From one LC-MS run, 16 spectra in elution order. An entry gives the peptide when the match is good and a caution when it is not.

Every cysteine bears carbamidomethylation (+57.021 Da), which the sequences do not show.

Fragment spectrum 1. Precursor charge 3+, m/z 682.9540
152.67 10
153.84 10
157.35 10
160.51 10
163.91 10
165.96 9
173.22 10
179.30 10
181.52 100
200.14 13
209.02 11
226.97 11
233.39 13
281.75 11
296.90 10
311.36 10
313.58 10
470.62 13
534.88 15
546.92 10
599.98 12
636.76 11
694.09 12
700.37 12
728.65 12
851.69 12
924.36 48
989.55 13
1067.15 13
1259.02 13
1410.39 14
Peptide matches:
1) AKAGADDDEEDDDDGGRPAK, probability 60%
Ions assigned: b2 200.14, y7 700.37, y18(2+) 924.36

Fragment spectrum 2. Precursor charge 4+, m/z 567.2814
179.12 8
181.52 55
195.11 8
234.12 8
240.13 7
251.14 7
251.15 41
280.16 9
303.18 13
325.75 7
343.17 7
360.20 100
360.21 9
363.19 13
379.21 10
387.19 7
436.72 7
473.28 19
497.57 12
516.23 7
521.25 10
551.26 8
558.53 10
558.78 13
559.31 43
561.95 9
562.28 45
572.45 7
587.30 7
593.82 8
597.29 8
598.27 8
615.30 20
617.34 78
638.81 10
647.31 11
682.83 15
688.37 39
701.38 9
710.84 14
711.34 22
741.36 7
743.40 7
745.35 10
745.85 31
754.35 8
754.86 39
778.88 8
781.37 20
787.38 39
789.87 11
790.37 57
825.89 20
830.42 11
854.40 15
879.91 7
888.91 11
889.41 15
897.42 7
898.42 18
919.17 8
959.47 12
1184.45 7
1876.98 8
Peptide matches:
1) LHQGGGNSSRPNSAGSAAGSIGGAR, probability 90%
Formula: C89H148N36O34
Monoisotopic mass: 2265.0959 Da
Precursor mass error: +0.3 ppm
Source protein: Ion transport domain-containing protein (CHLRE_07g334300v5, A0A2K3DK55)
Residues: 1570-1594
Organism: Chlamydomonas reinhardtii
Residues whose order the peaks leave open: L1-H2, G4-G15, G19-S20, G23-R25
Ions assigned: b2 251.15, y3 303.18, y4-17 343.17, y4 360.20, b3 379.21, y5 473.28, y7 617.34, y8 688.37, b15(2+) 710.84, b15(2+) 13C 711.34, b16-18(2+) 745.35, b16(2+) 754.35, b17(2+) 789.87, b20(2+) 897.42

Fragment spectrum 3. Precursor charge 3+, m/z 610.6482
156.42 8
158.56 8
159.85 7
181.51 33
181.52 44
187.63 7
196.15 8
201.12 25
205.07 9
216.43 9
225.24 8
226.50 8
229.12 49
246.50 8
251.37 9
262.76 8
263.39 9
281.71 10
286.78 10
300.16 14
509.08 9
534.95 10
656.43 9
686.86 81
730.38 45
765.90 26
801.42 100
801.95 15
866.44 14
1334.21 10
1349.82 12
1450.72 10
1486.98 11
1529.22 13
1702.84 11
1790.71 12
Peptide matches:
1) EVATVDAAAERWLDAGR, probability 35%
2) EVAASAAAAAESEELAALR, probability 25%
The evidence is split between these peptides.
Ions assigned for the leading candidate: a2 201.12, b2 229.12, b3 300.16, y14(2+) 765.90, y15(2+) 801.42

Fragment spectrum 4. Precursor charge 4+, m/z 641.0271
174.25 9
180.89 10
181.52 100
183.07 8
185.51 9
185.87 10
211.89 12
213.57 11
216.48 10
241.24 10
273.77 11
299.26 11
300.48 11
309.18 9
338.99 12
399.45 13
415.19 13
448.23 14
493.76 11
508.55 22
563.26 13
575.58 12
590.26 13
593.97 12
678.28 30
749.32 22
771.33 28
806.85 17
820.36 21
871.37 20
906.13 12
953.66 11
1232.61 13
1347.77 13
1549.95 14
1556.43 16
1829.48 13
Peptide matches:
1) ERESNAANHSTQTDAEAADDWSR, probability 90%
Formula: C101H153N35O44
Monoisotopic mass: 2560.0811 Da
Precursor mass error: -0.7 ppm
Source protein: Uncharacterized protein (CHLRE_01g040600v5, A0A2K3E7E5)
Residues: 1291-1313
Organism: Chlamydomonas reinhardtii
Residues whose order the peaks leave open: E1-E3, S4-D14, W21-R23
Ions assigned: b3 415.19, y3 448.23, y4 563.26, b11-18(2+) 590.26, y5 678.28, y6 749.32, b14(2+) 771.33, b15(2+) 806.85, y7 820.36, b16(2+) 871.37

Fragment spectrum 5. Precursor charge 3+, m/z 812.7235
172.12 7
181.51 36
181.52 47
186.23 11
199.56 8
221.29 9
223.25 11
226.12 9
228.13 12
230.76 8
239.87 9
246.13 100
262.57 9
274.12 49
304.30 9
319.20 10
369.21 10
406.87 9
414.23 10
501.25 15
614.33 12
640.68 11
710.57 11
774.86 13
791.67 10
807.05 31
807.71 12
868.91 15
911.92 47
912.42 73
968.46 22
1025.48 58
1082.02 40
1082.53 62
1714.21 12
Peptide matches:
1) CIINISSTSGTHGNAGQANYATAK, probability 60%
Ions assigned: internal IN 228.13, a2 246.13, b2 274.12, y3 319.20, b4 501.25, b5 614.33, precursor-17(3+) 807.05, y19(2+) 911.92, y19(2+) 13C 912.42, y20(2+) 968.46, y21(2+) 1025.48, y22(2+) 1082.02, y22(2+) 13C 1082.53

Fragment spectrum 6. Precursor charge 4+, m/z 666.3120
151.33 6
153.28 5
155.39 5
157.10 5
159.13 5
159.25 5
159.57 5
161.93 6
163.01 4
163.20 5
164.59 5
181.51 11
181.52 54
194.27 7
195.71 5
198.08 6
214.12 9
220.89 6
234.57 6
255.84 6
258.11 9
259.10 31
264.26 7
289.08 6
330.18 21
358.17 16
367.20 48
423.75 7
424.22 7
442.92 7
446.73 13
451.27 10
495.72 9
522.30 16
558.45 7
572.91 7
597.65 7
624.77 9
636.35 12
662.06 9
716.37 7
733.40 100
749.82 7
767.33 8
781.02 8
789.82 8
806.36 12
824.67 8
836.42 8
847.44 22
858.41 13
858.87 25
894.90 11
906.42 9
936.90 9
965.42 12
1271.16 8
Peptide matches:
1) SGNVSTSSEQAGSHAMGQVNPNAYLR, probability 90%
Formula: C108H172N36O41S
Monoisotopic mass: 2661.2201 Da
Precursor mass error: -0.5 ppm
Source protein: Uncharacterized protein (CHLRE_12g531800v5, A8IVW2)
Residues: 169-194
Organism: Chlamydomonas reinhardtii
Residues whose order the peaks leave open: S1-N3, S5-Q18, Y24-R26
Ions assigned: internal NV 214.12, internal EQ 258.11, b3 259.10, a4 330.18, b4 358.17, y6(2+) 367.20, y7(2+) 424.22, y3 451.27, y4 522.30, y5 636.35, precursor-17(4+) 662.06, y6-17 716.37, y6 733.40, y7 847.44, b18(2+) 858.87, b20(2+) 965.42

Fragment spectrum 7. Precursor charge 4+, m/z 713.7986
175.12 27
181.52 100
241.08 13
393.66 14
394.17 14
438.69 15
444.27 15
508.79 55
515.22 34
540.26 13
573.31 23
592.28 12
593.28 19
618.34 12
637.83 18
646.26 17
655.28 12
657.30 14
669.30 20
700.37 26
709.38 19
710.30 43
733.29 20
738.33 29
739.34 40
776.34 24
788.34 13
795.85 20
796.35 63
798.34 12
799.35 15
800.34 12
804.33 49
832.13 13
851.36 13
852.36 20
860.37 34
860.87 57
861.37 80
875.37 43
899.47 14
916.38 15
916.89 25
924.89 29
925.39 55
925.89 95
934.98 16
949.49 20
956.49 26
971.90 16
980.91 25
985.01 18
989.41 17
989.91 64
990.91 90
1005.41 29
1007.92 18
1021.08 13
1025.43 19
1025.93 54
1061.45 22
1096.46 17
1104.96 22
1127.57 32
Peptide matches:
1) DRDQMSAAEEEDYERQTEESMFR, probability 99%
Formula: C114H174N34O48S2
Monoisotopic mass: 2851.1661 Da
Precursor mass error: -0.3 ppm
Residues whose order the peaks leave open: D1-Q4, Y13-E14, R15-T17, S20-F22
Ions assigned: y1 175.12, b7-18(2+) 393.66, b7-18(2+) 13C 394.17, b4 515.22, y4 540.26, y9(2+) 592.28, b5 646.26, y5 669.30, b6 733.29, y11(2+) 738.33, a7 776.34, y12(2+) 795.85, y6 798.34, b7 804.33, y13-18(2+) 851.36, y13(2+) 860.37, y13(2+) 13C 860.87, y13(2+) 13C2 861.37, b8 875.37, y14-17(2+) 916.38, y14-17(2+) 13C 916.89, y14(2+) 924.89, y14(2+) 13C 925.39, y14(2+) 13C2 925.89, y15(2+) 989.41

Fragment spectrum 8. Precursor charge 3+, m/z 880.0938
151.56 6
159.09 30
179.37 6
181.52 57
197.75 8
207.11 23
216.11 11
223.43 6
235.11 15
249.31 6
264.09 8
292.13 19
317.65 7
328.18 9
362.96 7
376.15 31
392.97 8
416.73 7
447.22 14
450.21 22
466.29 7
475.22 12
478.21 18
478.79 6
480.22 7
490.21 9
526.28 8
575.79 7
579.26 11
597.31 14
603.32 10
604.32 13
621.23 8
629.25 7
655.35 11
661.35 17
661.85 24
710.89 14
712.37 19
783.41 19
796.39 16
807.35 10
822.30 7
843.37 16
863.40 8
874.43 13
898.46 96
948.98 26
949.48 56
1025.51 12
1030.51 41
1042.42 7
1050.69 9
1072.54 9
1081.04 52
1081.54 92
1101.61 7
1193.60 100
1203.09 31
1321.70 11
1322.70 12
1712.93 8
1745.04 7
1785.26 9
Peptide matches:
1) AYGWTYTPYDVKPAGGGAAGPSGAAPR, probability 99%
Formula: C120H172N32O36
Monoisotopic mass: 2637.2612 Da
Precursor mass error: -0.6 ppm
Source protein: EF-hand domain-containing protein (CHLRE_12g538850v5, A0A2K3D5B9)
Residues: 1092-1118
Organism: Chlamydomonas reinhardtii
Residues whose order the peaks leave open: A1-Y2, P8-D10, P13-A14, G15-A18, P21-R27
Ions assigned: immonium W 159.09, a2 207.11, b2 235.11, b3 292.13, y7(2+) 328.18, internal PYD 376.15, a4 450.21, internal PYDV 475.22, b4 478.21, b5 579.26, y15(2+) 597.31, internal PYDVK 603.32, y7 655.35, y16(2+) 661.35, y16(2+) 13C 661.85, y17(2+) 710.89, y8 712.37, y9 783.41, b7 843.37, precursor-17(3+) 874.43, y20(2+) 898.46, y21(2+) 948.98, y21(2+) 13C 949.48, y13 1025.51, y22(2+) 1030.51, y23(2+) 1081.04, y23(2+) 13C 1081.54, y15 1193.60, y16 1321.70, y16 13C 1322.70

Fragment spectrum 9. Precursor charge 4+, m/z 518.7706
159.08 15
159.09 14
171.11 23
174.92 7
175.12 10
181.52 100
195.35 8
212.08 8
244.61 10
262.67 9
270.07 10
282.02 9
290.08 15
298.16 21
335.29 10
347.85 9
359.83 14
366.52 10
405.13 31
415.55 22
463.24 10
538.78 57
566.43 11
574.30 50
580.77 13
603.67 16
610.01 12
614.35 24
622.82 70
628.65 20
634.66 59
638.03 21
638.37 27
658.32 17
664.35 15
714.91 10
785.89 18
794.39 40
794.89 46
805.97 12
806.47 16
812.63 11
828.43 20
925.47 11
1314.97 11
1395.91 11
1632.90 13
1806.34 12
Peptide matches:
1) AVWKLDDPATMREEIAAR, probability 90%
Formula: C90H146N26O28S
Monoisotopic mass: 2071.0521 Da
Precursor mass error: +0.6 ppm
Source protein: cysteine--tRNA ligase (CHLRE_03g169850v5, A0A2K3DWZ7)
Residues: 729-746
Organism: Chlamydomonas reinhardtii
Residues whose order the peaks leave open: A1-V2, W3-K4, L5-D7, T10-A17
Ions assigned: immonium W 159.09, b2 171.11, y1 175.12, y11(3+) 415.55, b8(2+) 463.24, y9(2+) 538.78, y10(2+) 574.30, y11(2+) 622.82, y16(3+) 634.66, y14(2+) 794.39, y14(2+) 13C 794.89, b7 828.43, b8 925.47

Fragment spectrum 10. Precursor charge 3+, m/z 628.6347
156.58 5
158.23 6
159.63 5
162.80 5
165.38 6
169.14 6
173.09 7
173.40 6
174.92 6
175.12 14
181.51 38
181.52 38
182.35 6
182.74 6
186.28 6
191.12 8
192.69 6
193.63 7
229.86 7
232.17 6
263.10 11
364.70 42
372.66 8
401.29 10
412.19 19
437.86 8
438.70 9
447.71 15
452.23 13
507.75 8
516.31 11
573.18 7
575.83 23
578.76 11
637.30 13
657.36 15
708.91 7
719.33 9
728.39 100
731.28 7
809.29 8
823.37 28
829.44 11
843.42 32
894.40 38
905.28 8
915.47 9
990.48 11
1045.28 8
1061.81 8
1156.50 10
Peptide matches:
1) TAAHAGQEGAFDPDDLLR, probability 99%
Formula: C80H122N24O29
Monoisotopic mass: 1882.8810 Da
Precursor mass error: +0.7 ppm
Source protein: Uncharacterized protein (CHLRE_12g521350v5, A8J5W3)
Residues: 343-360
Organism: Chlamydomonas reinhardtii
Residues whose order the peaks leave open: T1-A2, A3-A5, G6-Q7, E8-G9, P13-D14
Ions assigned: b2 173.09, y1 175.12, internal FD 263.10, y6(2+) 364.70, y3 401.29, b9(2+) 412.19, b10-18(2+) 438.70, b10(2+) 447.71, b5 452.23, y4 516.31, b12(2+) 578.76, b7 637.30, y6 728.39, b9 823.37, y7 843.42, b10 894.40, y8 990.48, b12 1156.50

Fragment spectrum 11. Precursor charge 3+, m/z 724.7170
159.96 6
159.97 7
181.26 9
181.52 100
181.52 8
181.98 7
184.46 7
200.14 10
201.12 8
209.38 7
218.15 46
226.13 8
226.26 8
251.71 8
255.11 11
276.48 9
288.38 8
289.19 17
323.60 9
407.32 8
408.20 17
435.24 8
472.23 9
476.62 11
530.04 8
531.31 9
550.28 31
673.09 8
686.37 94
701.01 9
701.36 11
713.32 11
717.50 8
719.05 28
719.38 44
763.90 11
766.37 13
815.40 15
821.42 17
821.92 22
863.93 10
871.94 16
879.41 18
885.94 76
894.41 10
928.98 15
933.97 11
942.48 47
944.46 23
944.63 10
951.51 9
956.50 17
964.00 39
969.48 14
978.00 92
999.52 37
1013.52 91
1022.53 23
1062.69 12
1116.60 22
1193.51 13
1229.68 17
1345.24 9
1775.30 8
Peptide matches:
1) DRTTLNNQLNSLRDELAAK, probability 99%
Formula: C89H154N30O33
Monoisotopic mass: 2171.1295 Da
Precursor mass error: -0.1 ppm
Residues whose order the peaks leave open: R2-N6, N10-R13
Ions assigned: y2-18 200.14, y2-17 201.12, y2 218.15, b2-17 255.11, y3 289.19, b7(2+) 408.20, b8(2+) 472.23, y5 531.31, y18(3+) 686.37, b6 701.36, precursor-17(3+) 719.05, precursor-17(3+) 13C 719.38, b13(2+) 763.90, b7 815.40, b14(2+) 821.42, b14(2+) 13C 821.92, b15(2+) 885.94, b16-17(2+) 933.97, b16(2+) 942.48, b17-17(2+) 969.48, b17(2+) 978.00, b18(2+) 1013.52, y10 1116.60, y11 1229.68

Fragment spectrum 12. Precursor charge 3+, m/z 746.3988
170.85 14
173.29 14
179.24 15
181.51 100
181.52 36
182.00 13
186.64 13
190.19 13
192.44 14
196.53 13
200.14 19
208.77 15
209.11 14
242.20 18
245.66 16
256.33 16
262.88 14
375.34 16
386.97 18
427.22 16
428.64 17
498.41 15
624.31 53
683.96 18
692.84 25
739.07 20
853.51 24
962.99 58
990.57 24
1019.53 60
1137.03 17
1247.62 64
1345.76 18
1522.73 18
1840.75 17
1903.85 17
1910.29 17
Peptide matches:
1) AKLQAEVLHPLDQWQAAYR, probability 60%
Ions assigned: b2 200.14, y10(2+) 624.31, y11(2+) 692.84, b8 853.51, y16(2+) 962.99, b9 990.57, y17(2+) 1019.53, y10 1247.62

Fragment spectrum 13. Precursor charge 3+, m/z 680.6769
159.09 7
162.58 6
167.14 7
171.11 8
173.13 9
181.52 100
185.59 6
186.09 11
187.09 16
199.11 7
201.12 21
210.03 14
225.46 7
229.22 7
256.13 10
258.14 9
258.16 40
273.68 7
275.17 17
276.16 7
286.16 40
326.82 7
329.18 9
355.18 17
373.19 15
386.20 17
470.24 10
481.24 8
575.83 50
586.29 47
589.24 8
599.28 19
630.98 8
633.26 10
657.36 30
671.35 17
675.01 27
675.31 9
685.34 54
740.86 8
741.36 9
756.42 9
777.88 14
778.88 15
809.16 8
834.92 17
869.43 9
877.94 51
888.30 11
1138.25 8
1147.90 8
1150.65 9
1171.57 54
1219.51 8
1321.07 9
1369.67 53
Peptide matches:
1) VWSLGQPTPNFTLEGHEK, probability 90%
Formula: C93H138N24O28
Monoisotopic mass: 2039.0112 Da
Precursor mass error: -1.2 ppm
Source protein: Coatomer subunit beta' (CHLRE_02g118500v5, A8JGS8)
Residues: 169-186
Organism: Chlamydomonas reinhardtii
Residues whose order the peaks leave open: V1-W2, G5-Q6, P7-T8, P9-L13, G15-H16, E17-K18
Ions assigned: immonium W 159.09, internal LG 171.11, internal SL-28 173.13, internal GQ 186.09, internal PT 199.11, internal SL 201.12, y2-18 258.14, a2 258.16, y2 276.16, b2 286.16, b3-18 355.18, b3 373.19, internal SLGQ 386.20, y4 470.24, y10(2+) 586.29, y5 599.28, b6 671.35, precursor-17(3+) 675.01, y12(2+) 685.34, y13-17(2+) 740.86, y13-17(2+) 13C 741.36, y14(2+) 777.88, y16-17(2+) 869.43, y16(2+) 877.94, y10 1171.57, y12 1369.67

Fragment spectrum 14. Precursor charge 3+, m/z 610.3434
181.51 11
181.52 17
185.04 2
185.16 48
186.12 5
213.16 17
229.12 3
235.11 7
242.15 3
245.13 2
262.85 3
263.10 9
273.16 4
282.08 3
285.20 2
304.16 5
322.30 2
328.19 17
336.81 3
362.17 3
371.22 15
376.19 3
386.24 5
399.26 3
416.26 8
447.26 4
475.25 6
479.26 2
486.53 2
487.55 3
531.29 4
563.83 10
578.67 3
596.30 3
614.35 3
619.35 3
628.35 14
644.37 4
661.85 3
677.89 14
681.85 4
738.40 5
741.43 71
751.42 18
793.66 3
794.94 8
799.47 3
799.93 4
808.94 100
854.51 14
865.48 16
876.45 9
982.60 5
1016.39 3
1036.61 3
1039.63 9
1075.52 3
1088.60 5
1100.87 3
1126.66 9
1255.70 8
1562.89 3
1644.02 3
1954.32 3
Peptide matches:
1) VIDFVESGKIPLDQIR, probability 99%
Formula: C83H137N21O25
Monoisotopic mass: 1828.0094 Da
Precursor mass error: -0.6 ppm
Source protein: DEAD box protein 1 (CHLRE_03g188750v5, A0A2K3DY65)
Residues: 370-385
Organism: Chlamydomonas reinhardtii
Residues whose order the peaks leave open: Q14-R16
Ions assigned: a2 185.16, internal GK 186.12, b2 213.16, internal ID 229.12, internal DF-28 235.11, internal QI 242.15, internal DF 263.10, internal SGK 273.16, b3 328.19, internal DFV 362.17, y6(2+) 371.22, internal IDF 376.19, internal SGKI 386.24, y3 416.26, a4 447.26, b4 475.25, y4 531.29, y10(2+) 563.83, y11-18(2+) 619.35, y11(2+) 628.35, y5 644.37, y12(2+) 677.89, y6 741.43, y13(2+) 751.42, y14-18(2+) 799.93, y14(2+) 808.94, y7 854.51, y15(2+) 865.48, y8 982.60, y9 1039.63, b10 1088.60, y10 1126.66, y11 1255.70

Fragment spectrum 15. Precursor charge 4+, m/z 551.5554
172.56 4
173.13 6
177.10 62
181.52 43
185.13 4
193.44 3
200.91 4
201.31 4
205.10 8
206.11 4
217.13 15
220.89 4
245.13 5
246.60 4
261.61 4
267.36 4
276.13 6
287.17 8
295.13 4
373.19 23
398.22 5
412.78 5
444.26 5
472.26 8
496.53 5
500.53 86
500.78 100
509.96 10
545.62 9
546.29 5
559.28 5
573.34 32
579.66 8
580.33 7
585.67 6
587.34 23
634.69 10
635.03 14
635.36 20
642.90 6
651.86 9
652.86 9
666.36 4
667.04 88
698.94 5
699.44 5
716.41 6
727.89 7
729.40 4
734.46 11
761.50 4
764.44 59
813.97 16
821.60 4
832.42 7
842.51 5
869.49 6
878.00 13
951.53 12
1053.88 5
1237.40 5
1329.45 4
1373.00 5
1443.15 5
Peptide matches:
1) GFPFQVPKEYADRPLLLGR, probability 90%
Formula: C104H159N27O26
Monoisotopic mass: 2202.1950 Da
Precursor mass error: -1.1 ppm
Source protein: peptidylprolyl isomerase (CHLRE_03g189800v5, A8IRU6)
Residues: 200-218
Organism: Chlamydomonas reinhardtii
Residues whose order the peaks leave open: G1-F2, P7-K8, Y10-D12, R13-R19
Ions assigned: a2 177.10, b2 205.10, internal PFQ 373.19, y7(2+) 412.78, internal PFQV 472.26, y17(4+) 500.53, y17(4+) 13C 500.78, y13(3+) 509.96, y15(3+) 585.67, y10(2+) 587.34, y16(3+) 634.69, y16(3+) 13C 635.03, y16(3+) 13C2 635.36, y11(2+) 651.86, y17(3+) 667.04, y13(2+) 764.44, y14(2+) 813.97, y15-17(2+) 869.49, y15(2+) 878.00, y16(2+) 951.53

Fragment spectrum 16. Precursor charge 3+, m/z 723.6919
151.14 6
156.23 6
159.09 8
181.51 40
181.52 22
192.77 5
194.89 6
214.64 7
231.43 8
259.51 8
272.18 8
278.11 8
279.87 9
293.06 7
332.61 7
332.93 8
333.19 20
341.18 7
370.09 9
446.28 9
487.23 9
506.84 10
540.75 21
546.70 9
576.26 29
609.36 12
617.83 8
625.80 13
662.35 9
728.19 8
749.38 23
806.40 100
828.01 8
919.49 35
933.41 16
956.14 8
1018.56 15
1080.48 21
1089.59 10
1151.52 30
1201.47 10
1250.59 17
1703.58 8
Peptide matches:
1) WAADAVTSMFAVLGSSELWK, probability 90%
Formula: C100H149N23O29S
Monoisotopic mass: 2168.0612 Da
Precursor mass error: -3.4 ppm
Residues whose order the peaks leave open: W1-M9, S16-E17, W19-K20
Ions assigned: immonium W 159.09, y2 333.19, y3 446.28, y5 662.35, y6 749.38, y7 806.40, y8 919.49, b9 933.41, y9 1018.56, b10 1080.48, y10 1089.59, b11 1151.52, b12 1250.59

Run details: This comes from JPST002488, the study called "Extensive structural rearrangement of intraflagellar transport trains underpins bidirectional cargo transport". Source organism: Chlamydomonas reinhardtii. The study determines the structure of retrograde intraflagellar transport trains in Chlamydomonas cilia using cryo-electron tomography and in situ cross-linking mass spectrometry. Cilia from a temperature-sensitive dynein-2 mutant, shifted to the restrictive temperature to enrich retrograde trains, were cross-linked with DSSO during deciliation. Size-exclusion fractions of the digest were analysed by LC-MS in two independent preparations. Recorded for this sample: strain: CC-4422 (dhc1b-3, mt+); genotype: dhc1b-3 temperature-sensitive dynein-2 heavy chain mutant; material: cilia; treatment: 34 °C for 10 hours, in situ DSSO cross-linking; medium: Tris-acetate-phosphate (TAP); extract: DSSO cross-linked peptides, size exclusion chromatography fraction; fraction: SEC C4. The digest was prepared with trypsin. The mass spectrometer used for acquisition was Orbitrap Eclipse.